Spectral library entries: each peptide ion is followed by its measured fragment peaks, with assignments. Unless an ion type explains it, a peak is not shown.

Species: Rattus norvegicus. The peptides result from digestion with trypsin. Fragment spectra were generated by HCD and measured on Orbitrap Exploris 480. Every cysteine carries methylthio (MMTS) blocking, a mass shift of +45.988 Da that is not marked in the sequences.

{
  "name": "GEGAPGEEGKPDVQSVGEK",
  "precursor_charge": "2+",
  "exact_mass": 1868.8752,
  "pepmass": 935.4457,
  "productMz": [129.102,187.072,244.092,258.143,284.123,287.134,315.129,333.176,412.181,413.168,432.245,519.277,598.284,647.335,709.277,727.284,746.400,769.376,778.383,813.907,842.410,912.400,926.435,958.481,1124.478,1143.612,1272.633,1458.704,1537.721,1555.765],
  "abundance": [2,2,13,2,7,9,6,11,2,5,4,7,17,4,3,5,5,5,100,5,14,4,8,30,3,10,8,6,4,19],
  "ann": ["y1-H2O","b2","b3","y2-H2O","internal-PGE","a4","b4","y3","b5","internal-PGEE","y4","y5","internal-PGEEGK","y6","b8-H2O","b8","y7","y15-H2O++","y15++","y16++","y17++","b10","precursor-H2O++","y9","b12","y11","y12","y14","b16","y15"]
}
Estimated probability: 0.99

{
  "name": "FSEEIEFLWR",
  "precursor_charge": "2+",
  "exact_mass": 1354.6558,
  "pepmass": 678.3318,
  "productMz": [120.081,175.119,207.113,217.098,235.108,361.199,364.152,474.284,493.190,621.352,732.390,750.394,863.480,992.522,1121.567,1208.592],
  "abundance": [100,14,34,11,21,14,8,11,11,28,6,52,41,34,35,26],
  "ann": ["imm F","y1","a2","b2-H2O","b2","y2","b3","y3","b4","y4","y5-H2O","y5","y6","y7","y8","y9"]
}
Estimated probability: 0.90

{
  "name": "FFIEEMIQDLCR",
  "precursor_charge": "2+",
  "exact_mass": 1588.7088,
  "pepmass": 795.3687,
  "productMz": [120.081,175.120,267.150,295.143,680.286,793.368,924.408,1053.452,1182.495,1295.577],
  "abundance": [100,23,51,53,24,23,30,38,61,39],
  "ann": ["imm F","y1","a2","b2","y5","y6","y7","y8","y9","y10"]
}
Estimated probability: 0.99

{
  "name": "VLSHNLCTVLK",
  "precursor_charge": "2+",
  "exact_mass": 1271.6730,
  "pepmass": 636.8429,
  "productMz": [110.071,129.102,130.086,147.113,185.165,213.159,260.197,487.254,530.768,587.310,627.836,628.331,722.397,836.436,896.411,914.423,973.494,995.474,1013.489],
  "abundance": [39,69,42,100,73,34,44,67,97,41,20,21,19,57,31,38,21,30,26],
  "ann": ["imm H","y1-H2O","y1-NH3","y1","a2","b2","y2","y8++","y9++","y10++","precursor-H2O++","precursor-NH3++","y6","y7","b8-H2O","b8","y8","b9-H2O","b9"]
}
Estimated probability: 0.99